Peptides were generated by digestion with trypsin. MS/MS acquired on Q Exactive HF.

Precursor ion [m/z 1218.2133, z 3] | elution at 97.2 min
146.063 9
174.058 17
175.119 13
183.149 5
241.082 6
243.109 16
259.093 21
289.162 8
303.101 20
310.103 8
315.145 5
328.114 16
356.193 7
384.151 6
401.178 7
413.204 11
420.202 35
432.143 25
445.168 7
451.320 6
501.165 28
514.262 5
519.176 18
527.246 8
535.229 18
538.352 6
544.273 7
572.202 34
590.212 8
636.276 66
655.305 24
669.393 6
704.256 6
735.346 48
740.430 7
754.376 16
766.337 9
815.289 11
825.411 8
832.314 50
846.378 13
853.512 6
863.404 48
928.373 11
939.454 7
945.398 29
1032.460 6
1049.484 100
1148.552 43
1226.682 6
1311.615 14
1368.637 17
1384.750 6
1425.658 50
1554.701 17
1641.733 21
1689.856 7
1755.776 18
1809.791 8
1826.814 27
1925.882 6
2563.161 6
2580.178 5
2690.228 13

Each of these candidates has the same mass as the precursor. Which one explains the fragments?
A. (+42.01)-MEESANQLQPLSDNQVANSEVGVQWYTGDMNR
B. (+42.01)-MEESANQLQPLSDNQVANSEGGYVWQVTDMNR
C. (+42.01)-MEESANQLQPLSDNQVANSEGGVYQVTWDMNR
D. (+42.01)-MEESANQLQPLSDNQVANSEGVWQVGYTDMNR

Final answer: B, (+42.01)-MEESANQLQPLSDNQVANSEGGYVWQVTDMNR.

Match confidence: 99%
Fragment assignments: {"a1": 146.06, "b1": 174.06, "y1": 175.12, "int EE-H2O": 241.08, "int NQ": 243.11, "int EE": 259.09, "y2": 289.16, "b2": 303.10, "int WQ": 315.15, "int NQL": 356.19, "int SANQ": 401.18, "int PLSD": 413.20, "y3": 420.20, "b3": 432.14, "int SDNQ": 445.17, "b4-H2O": 501.17, "b4": 519.18, "int PLSDN": 527.25, "y4": 535.23, "b5-H2O": 572.20, "b5": 590.21, "y5": 636.28, "int PLSDNQ": 655.31, "b6": 704.26, "y6": 735.35, "b7-NH3": 815.29, "b7": 832.31, "y7-NH3": 846.38, "y7": 863.40, "b8-NH3": 928.37, "b8": 945.40, "y8-NH3": 1032.46, "y8": 1049.48, "y9": 1148.55, "y10": 1311.62, "y11": 1368.64, "y12": 1425.66, "y13": 1554.70, "y14": 1641.73, "y15": 1755.78, "b16-NH3": 1809.79, "b16": 1826.81, "y17": 1925.88, "y23-NH3": 2563.16, "y23": 2580.18, "y24-H2O": 2690.23}